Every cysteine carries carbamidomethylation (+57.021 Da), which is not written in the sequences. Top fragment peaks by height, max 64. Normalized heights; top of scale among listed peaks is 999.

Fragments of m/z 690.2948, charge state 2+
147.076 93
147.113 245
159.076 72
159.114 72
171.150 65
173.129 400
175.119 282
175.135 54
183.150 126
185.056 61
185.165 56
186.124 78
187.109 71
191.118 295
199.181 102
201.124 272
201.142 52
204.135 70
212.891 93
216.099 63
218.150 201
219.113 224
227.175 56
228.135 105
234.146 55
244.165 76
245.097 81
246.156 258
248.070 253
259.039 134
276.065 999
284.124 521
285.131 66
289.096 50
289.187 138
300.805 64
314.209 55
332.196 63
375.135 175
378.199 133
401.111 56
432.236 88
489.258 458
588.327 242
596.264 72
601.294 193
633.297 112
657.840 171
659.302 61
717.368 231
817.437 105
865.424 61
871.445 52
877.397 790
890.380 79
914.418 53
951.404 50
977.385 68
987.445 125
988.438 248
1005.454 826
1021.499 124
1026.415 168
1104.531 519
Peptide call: DCVQCEVGWAR, high, 99%
Mods: only the fixed ones; Formula: C56H86N18O19S2; Theoretical neutral mass: 1378.5758 Da; Precursor error: -0.5 ppm; Backbone bonds with an ion: 9 of 10; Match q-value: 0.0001; Source protein: Protein disulfide isomerase Creld2 (Creld2, Q4G063); Protein positions: 210-220; Precursor neutral mass: 1378.575 Da
Peak identities:
175.119	y1+
228.135	internal VQ
246.156	y2+
248.070	a2+
276.065	b2+
289.096	internal QC
375.135	b3+
432.236	y3+
489.258	y4+
588.327	y5+
717.368	y6+
877.397	y7+
987.445	y8-H2O+
988.438	y8-NH3+
1005.454	y8+
1104.531	y9+

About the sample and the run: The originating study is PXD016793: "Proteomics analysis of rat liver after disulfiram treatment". The specimen is from Rattus norvegicus. The study asks how long-term dietary disulfiram changes the liver proteome in relation to its anti-obesity effects. Male Sprague-Dawley rats were fed standard diet alone or supplemented with a low or high dose of disulfiram for 12 weeks (8 per group). Livers were analysed by label-free proteomics. Conditions of this sample: strain: Sprague-Dawley; material: liver; treatment: disulfiram; dose: 100 mg/kg body weight; medium: standard diet; time: 12 weeks. Proteolytic enzyme: trypsin. Measured on Q Exactive (HCD).